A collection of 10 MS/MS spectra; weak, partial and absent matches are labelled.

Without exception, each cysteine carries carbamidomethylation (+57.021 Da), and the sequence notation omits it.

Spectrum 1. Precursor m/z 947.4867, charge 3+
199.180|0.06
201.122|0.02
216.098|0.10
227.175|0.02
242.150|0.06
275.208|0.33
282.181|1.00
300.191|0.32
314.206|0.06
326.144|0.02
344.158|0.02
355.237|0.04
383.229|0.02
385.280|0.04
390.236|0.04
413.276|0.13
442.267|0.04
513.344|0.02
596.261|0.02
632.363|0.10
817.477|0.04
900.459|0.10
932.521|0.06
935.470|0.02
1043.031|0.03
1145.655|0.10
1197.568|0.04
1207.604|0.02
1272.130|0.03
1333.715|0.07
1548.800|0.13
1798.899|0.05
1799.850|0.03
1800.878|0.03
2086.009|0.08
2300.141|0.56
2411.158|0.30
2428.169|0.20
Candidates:
  VSLLQSQNTASYSQGMTLNGKELDKK (99%)
Mods: none; Elemental formula: C120H202N34O43S
Fragment matches:
m/z 282.18: b3-H2O+
m/z 2300.14: y21+
m/z 275.21: y2+
m/z 300.19: b3+
m/z 2411.16: y22-NH3+
m/z 2428.17: y22+
m/z 413.28: b4+
m/z 1548.80: y14+
m/z 216.10: int QS
m/z 632.36: y5+
m/z 1145.66: y10+
m/z 1333.72: y12+
m/z 314.21: int SLL
m/z 242.15: int LQ
m/z 199.18: int LL-CO
m/z 1798.90: y16+
m/z 390.24: y3+
m/z 442.27: int SLLQ
m/z 817.48: y7+
m/z 385.28: a4+
m/z 355.24: int LLQ
m/z 1043.03: y19++
m/z 201.12: int SL
m/z 326.14: int QSQ-H2O
m/z 935.47: y17++
m/z 227.18: int LL
m/z 344.16: int QSQ

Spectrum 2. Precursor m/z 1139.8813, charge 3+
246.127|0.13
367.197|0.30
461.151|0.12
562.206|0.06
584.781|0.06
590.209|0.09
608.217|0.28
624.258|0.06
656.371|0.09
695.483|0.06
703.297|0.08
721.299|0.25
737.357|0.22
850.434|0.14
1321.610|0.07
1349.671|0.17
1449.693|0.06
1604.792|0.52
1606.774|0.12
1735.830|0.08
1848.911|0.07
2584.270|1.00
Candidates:
  SEEDFLIPAYEYLLEGVKGEDEFYTIGYK (90%)
Mods: none; Elemental formula: C160H229N31O52
Fragment matches:
m/z 2584.27: y22+
m/z 367.20: y3+
m/z 608.22: b5+
m/z 721.30: b6+
m/z 461.15: b4+
m/z 590.21: b5-H2O+
m/z 703.30: b6-H2O+
m/z 1321.61: y11+
m/z 1449.69: y12+

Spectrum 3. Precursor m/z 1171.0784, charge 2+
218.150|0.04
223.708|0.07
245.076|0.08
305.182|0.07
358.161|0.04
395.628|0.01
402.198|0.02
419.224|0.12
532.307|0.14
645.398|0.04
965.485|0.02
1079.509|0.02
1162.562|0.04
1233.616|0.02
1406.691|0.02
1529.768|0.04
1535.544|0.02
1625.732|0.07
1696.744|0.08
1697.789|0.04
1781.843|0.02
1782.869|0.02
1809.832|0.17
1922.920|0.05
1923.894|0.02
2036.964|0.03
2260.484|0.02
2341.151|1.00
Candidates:
  DELLECYRNEFGVAILNSAK (90%)
Mods: only the fixed ones; Elemental formula: C102H161N27O34S
Fragment matches:
m/z 2341.15: prec+
m/z 1809.83: b15+
m/z 532.31: y5+
m/z 419.22: y4+
m/z 245.08: b2+
m/z 1696.74: b14+
m/z 305.18: y3+
m/z 1625.73: b13+
m/z 1922.92: b16+
m/z 218.15: y2+
m/z 358.16: b3+
m/z 1162.56: prec-NH3++
m/z 645.40: y6+
m/z 2036.96: b17+
m/z 402.20: y4-NH3+
m/z 1781.84: a15+

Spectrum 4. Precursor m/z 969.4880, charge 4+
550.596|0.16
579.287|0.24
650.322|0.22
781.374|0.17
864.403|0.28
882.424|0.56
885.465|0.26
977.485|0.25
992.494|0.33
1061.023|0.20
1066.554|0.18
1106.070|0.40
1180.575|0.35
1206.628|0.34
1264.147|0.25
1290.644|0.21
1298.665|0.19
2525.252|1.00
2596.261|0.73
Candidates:
  VDNHLAMTIAGGVADAQNLVDTMRYNANIFRLENK (90%)
Mods: none; Elemental formula: C166H268N50O53S2
Fragment matches:
m/z 2525.25: y21+
m/z 2596.26: y22+
m/z 882.42: b8+
m/z 1106.07: y18++
m/z 1180.58: b12+
m/z 992.49: y16++
m/z 864.40: b8-H2O+
m/z 885.47: y14++
m/z 977.49: b9-H2O+
m/z 579.29: b5+
m/z 650.32: b6+
m/z 1298.67: y22++
m/z 1066.55: b10+
m/z 781.37: b7+

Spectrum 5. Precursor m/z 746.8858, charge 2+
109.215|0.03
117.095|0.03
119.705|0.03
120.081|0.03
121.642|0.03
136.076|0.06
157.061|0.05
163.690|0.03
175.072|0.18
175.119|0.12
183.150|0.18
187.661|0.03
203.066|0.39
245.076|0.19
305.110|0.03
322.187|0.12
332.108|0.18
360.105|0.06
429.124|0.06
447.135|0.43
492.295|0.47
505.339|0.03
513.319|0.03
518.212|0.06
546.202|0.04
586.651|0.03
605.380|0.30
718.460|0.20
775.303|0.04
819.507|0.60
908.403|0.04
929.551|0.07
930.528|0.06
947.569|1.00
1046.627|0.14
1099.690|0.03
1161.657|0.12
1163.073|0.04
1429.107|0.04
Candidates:
  SDEDVQTLIGLFR (99%)
Mods: none; Elemental formula: C65H105N17O23
Fragment matches:
m/z 947.57: y8+
m/z 819.51: y7+
m/z 492.30: y4+
m/z 447.14: b4+
m/z 203.07: b2+
m/z 605.38: y5+
m/z 718.46: y6+
m/z 245.08: int DE
m/z 332.11: b3+
m/z 175.07: a2+
m/z 1046.63: y9+
m/z 1161.66: y10+
m/z 175.12: y1+
m/z 322.19: y2+
m/z 929.55: y8-H2O+
m/z 429.12: b4-H2O+
m/z 360.11: int DED
m/z 930.53: y8-NH3+
m/z 518.21: a5+
m/z 546.20: b5+
m/z 775.30: b7+
m/z 120.08: F immonium

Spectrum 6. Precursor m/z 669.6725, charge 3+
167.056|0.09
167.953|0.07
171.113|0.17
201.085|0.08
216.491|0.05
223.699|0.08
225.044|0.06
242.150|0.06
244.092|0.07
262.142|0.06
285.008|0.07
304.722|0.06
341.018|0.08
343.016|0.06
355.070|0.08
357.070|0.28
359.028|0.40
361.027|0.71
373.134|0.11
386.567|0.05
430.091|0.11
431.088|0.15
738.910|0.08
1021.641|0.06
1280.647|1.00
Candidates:
  LGAEDQLPPEAPKGDAAAEK (60%)
Fragment matches:
m/z 1280.65: y13+
m/z 171.11: b2+
m/z 373.13: int EDQ
m/z 244.09: int GDA
m/z 242.15: b3+

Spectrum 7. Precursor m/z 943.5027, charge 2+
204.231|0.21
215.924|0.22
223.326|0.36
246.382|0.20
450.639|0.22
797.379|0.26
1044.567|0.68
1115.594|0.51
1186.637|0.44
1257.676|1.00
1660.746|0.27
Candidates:
  ELAMAIAAAGLAQNLAAMR (60%)
Fragment matches:
m/z 1257.68: y13+
m/z 1044.57: y10+
m/z 1115.59: y11+
m/z 1186.64: y12+

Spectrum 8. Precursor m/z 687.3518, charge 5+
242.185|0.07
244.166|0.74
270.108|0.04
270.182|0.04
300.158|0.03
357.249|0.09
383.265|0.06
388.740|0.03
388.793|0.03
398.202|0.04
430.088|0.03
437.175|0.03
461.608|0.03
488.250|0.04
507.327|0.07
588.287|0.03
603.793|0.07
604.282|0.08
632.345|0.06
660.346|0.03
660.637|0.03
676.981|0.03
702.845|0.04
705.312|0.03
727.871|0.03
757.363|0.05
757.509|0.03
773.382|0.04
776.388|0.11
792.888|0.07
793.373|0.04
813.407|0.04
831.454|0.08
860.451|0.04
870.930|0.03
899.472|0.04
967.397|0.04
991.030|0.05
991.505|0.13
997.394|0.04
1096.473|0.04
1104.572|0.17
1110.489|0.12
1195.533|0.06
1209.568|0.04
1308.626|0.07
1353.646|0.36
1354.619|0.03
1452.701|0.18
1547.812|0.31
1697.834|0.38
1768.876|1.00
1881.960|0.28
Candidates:
  ALDSPHVGHVVREADNAIVVFGEGGDRYDIPK (90%)
Mods: none; Elemental formula: C151H234N44O48
Fragment matches:
m/z 1768.88: b17+
m/z 244.17: y2+
m/z 1697.83: b16+
m/z 1353.65: y12+
m/z 1881.96: b18+
m/z 1452.70: y13+
m/z 776.39: y14++
m/z 357.25: y3+
m/z 603.79: y11++
m/z 383.27: int AIVV
m/z 991.03: b19++
m/z 437.18: int DSPH
m/z 300.16: b3+

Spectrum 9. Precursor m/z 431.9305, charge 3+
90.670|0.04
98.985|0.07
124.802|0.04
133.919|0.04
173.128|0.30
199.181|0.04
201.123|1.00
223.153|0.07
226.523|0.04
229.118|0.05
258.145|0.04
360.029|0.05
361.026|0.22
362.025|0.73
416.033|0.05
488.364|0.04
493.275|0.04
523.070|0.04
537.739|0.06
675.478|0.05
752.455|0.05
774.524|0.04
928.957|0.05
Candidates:
  DLSLLLHLLEK (60%)
Fragment matches:
m/z 201.12: a2+
m/z 752.46: y6+
m/z 229.12: b2+
m/z 493.28: int HLLE
m/z 258.15: y2-H2O+

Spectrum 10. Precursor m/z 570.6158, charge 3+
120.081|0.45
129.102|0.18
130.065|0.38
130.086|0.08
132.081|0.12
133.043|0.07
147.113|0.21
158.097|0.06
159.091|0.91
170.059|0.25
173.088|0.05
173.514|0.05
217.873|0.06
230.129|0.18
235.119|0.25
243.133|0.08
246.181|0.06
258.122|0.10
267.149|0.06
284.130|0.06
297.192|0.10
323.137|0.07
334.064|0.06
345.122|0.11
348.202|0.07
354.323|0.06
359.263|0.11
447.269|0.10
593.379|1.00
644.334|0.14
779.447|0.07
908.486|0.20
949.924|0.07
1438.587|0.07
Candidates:
  WASPCSLEADPHIVK (99%)
Mods: only the fixed ones; Elemental formula: C76H116N20O23S
Fragment matches:
m/z 593.38: y5+
m/z 159.09: W immonium
m/z 235.12: int PH
m/z 147.11: y1+
m/z 908.49: y8+
m/z 129.10: y1-H2O+
m/z 230.13: a2+
m/z 359.26: y3+
m/z 345.12: int SPC
m/z 297.19: y5++
m/z 258.12: b2+
m/z 447.27: int PHIV
m/z 243.13: int LE
m/z 130.09: y1-NH3+
m/z 779.45: y7+
m/z 133.04: C(cam) immonium
m/z 348.20: int PHI
m/z 246.18: y2+

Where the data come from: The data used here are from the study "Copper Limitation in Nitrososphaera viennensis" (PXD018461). In terms of species, the sample is from Nitrososphaera viennensis EN76. Biomass filtered, bead-beating lysis, TRIzol protein extraction, methanol/acetone wash, in-solution Lys-C/trypsin digestion, desalting; 0.5 µg peptides on EASY-Spray C18, label-free DDA HCD on Q Exactive Plus. Digestion was done with trypsin. Instrument for these spectra: Q Exactive Plus. Fragment peaks have been charge-reduced to 1+ wherever their charge could be determined.